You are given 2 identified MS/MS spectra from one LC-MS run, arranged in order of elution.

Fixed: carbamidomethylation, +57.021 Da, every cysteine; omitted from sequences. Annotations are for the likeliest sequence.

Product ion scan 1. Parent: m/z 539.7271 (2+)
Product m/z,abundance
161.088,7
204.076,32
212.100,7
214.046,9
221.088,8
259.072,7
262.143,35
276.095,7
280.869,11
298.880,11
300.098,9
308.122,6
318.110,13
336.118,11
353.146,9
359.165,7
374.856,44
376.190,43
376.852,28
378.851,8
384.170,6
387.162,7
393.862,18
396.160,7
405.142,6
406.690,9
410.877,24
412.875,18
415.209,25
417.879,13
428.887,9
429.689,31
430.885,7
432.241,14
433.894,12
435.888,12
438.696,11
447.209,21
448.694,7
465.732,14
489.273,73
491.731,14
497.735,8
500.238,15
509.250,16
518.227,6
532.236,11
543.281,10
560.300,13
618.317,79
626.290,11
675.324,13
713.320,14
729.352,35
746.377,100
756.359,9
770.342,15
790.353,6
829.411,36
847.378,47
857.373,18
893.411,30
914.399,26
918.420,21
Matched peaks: 847.378 = y8, 262.143 = y2, 204.076 = a2, 415.209 = y4-NH3, 918.420 = y9, 432.241 = y4, 675.324 = y6, 560.300 = y5, 543.281 = y5-NH3, 387.162 = y7-NH3^2, 790.353 = y7
Best match: CAGDDQGLDK
Confidence: fairly confident
Lower-ranked matches: none
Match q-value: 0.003

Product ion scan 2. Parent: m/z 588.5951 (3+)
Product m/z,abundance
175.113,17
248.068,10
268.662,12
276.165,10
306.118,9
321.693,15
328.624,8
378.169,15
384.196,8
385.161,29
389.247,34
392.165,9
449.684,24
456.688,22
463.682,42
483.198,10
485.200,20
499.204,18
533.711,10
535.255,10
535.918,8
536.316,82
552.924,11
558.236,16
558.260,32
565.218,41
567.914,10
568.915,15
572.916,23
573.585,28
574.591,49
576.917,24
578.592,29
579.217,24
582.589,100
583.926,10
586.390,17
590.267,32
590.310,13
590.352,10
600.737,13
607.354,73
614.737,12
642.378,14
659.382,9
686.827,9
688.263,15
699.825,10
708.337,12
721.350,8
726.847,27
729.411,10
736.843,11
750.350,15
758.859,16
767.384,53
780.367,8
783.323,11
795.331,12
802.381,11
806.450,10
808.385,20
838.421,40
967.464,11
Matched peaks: 582.589 = precursor-H2O^3, 536.316 = y4, 607.354 = y5, 767.384 = y6, 838.421 = y7, 389.247 = y3, 758.859 = y13^2, 750.350 = y6-NH3, 708.337 = y12^2, 268.662 = y4^2, 802.381 = y14^2, 276.165 = y2, 535.255 = y14^3, 699.825 = y12-NH3^2, 248.068 = b2, 384.196 = y6^2
Best match: CSTSPLLEACAFLTR with a calcium ion in place of two protons (+37.947 Da) (unlocalised)
Confidence: fairly confident
Lower-ranked matches: none

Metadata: Proteins were proteolysed with trypsin. MS used: impact II.